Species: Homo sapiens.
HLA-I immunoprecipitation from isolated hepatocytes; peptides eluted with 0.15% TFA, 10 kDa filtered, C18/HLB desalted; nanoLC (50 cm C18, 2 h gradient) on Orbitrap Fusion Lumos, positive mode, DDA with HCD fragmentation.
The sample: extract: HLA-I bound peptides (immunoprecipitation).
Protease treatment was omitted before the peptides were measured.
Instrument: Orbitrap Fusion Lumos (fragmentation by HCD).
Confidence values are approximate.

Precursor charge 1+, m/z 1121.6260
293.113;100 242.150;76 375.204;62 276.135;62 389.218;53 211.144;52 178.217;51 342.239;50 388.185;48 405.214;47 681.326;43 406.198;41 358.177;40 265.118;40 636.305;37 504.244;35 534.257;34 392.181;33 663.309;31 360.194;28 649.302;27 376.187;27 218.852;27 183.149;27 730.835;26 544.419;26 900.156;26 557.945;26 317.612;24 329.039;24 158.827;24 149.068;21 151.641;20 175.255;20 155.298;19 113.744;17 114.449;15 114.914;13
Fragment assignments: [(265.118, "a2"), (293.113, "b2"), (342.239, "y3"), (375.204, "internal QFV"), (389.218, "internal IQF"), (405.214, "internal YIQ"), (406.198, "b3"), (534.257, "b4"), (663.309, "b5-H2O"), (681.326, "b5")]
Proposed sequence: EYIQFVPLL [confident]
Modified residues: none | Calculated monoisotopic mass: 1120.6168 Da | Backbone bonds with an ion: 5 of 8 | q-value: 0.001 | From protein: Gem-associated protein 4 (GEMIN4, P57678) | Stretches of unproven order: E1-Y2, P7-L9